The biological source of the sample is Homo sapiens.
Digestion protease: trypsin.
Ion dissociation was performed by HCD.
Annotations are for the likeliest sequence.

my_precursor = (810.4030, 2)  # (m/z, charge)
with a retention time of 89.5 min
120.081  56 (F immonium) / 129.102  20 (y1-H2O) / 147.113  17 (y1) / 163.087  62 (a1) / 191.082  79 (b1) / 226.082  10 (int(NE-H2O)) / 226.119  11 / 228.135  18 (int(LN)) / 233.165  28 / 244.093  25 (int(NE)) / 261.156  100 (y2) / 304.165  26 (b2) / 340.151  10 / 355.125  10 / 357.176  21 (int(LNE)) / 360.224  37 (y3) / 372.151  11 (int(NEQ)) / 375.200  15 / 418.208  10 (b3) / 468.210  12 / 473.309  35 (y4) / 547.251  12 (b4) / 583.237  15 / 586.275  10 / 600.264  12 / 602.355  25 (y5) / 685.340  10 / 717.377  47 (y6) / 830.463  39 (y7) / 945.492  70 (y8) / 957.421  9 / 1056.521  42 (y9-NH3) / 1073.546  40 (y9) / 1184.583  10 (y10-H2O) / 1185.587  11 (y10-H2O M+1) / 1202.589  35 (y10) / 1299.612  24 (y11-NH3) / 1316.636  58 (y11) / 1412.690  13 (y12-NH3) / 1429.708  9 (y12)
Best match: [Carbamyl]-FLNEQDLDELVNK - confident, 99%
PTMs: carbamylation on the N-terminus | Chemical formula: C70H110N18O26 | Precursor error: +4.7 ppm | Backbone bonds with an ion: 12 of 12 | Taxon: Homo sapiens | Measured neutral mass: 1618.791 Da | Order not shown by the fragments: none